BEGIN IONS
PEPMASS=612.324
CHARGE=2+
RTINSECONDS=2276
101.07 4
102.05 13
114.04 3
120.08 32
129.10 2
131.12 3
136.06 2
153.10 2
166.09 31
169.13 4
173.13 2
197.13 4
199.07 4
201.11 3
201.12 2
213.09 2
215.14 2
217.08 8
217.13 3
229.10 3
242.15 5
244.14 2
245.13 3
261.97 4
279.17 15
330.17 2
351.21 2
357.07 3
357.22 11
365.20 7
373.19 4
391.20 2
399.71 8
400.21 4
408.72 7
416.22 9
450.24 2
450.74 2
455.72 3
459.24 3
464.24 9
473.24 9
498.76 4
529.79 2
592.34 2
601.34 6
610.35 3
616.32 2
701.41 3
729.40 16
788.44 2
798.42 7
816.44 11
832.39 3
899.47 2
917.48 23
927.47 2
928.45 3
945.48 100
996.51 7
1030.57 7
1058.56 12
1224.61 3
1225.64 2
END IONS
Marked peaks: 166.09 is y1, 279.17 is y2, 201.12 is b2, 357.22 is b3, 601.34 is b5, 729.40 is b6, 365.20 is b6++, 816.44 is b7, 408.72 is b7++, 945.48 is b8, 473.24 is b8++, 1058.56 is b9, 529.79 is b9++, 798.42 is b7-H2O, 399.71 is b7-H2O++, 400.21 is b7-NH3++, 927.47 is b8-H2O, 928.45 is b8-NH3, 464.24 is b8-H2O++, 173.13 is a2, 701.41 is a6, 788.44 is a7, 917.48 is a8, 1030.57 is a9, 199.07 is int SE-H2O, 217.08 is int SE, 217.13 is int PF-CO, 244.14 is int SR, 245.13 is int PF, 330.17 is int SEI, 373.19 is int PFQ, 101.07 is Q immonium, 102.05 is E immonium, 120.08 is F immonium
Proposed peptide: LSRPFQSEIF - near certain, 99%
Modifications: none; Formula: C57H86N14O16; Intensity explained: 80%; Bond coverage: 7 of 9; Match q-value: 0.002; Organism: Homo sapiens; Measured neutral mass: 1222.633 Da; Termini: one end was not made by the enzyme; Residues the ladder does not order: L1-S2, P4-F5

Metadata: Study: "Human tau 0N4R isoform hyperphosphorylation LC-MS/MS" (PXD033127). Sample: Homo sapiens. Sample details: material: recombinant tau 0N4R protein; genotype: wild type tau; treatment: PKA then SAPK4 phosphorylation. Protease: trypsin. The experiment used Q Exactive as its mass spectrometer.